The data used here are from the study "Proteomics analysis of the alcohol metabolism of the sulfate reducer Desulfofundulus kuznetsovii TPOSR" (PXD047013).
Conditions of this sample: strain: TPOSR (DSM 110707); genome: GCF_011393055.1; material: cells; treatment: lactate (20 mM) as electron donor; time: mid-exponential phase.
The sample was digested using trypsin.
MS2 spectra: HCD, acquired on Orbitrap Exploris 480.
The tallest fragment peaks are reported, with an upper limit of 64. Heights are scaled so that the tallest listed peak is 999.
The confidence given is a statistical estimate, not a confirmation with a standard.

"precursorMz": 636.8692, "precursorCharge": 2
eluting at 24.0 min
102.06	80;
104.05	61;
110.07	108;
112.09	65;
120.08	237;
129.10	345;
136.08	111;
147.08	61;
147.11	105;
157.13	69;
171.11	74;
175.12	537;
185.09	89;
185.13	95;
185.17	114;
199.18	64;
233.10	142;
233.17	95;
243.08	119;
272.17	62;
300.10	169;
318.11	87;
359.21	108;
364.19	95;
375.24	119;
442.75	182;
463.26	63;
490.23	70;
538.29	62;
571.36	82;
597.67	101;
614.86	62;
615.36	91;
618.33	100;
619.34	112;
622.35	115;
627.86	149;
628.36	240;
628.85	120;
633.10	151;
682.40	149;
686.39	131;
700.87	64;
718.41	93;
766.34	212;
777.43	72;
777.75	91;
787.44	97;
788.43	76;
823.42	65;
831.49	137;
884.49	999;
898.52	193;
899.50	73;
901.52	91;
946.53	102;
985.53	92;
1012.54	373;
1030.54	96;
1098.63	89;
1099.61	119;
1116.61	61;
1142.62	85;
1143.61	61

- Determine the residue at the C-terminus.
  Arginine, symbol R.

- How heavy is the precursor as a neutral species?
  1271.724 Da, which is the difference m/z − 1.00728 multiplied by 2.

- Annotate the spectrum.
  175.12: y(1)
628.36: p-NH3^2
898.52: b(8)
627.86: p-H2O^2
831.49: y(7)
375.24: y(3)
946.53: y(8)
718.41: y(6)
985.53: b(9)
1098.63: b(10)
1142.62: y(10)-NH3
102.06: Imm-E
171.11: b(2)
112.09: Imm-R-NH3

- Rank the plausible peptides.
  LGRDITLESLR
ID confidence: very high, 99%

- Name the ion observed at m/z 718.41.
  Assignment for m/z 718.41: y(6), i.e. the last 6 residues (TLESLR), charge 1+.